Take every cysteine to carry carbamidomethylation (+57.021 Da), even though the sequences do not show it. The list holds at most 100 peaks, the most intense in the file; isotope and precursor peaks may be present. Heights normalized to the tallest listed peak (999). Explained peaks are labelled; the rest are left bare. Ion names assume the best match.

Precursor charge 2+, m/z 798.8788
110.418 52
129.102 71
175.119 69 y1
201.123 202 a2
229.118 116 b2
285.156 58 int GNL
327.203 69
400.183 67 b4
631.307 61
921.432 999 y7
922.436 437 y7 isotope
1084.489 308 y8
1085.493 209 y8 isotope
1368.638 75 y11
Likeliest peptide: VEGNLYPEYLEDR (probable)
Modifications: none; Elemental formula: C71H105N17O25; Monoisotopic mass: 1595.7468 Da; Bond coverage: 5 of 12; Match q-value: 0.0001; Precursor neutral mass: 1595.743 Da

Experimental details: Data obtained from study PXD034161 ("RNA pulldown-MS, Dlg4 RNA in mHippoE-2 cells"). The biological material was derived from Mus musculus. Enzyme used for proteolysis: trypsin. These spectra were measured on Q Exactive HF.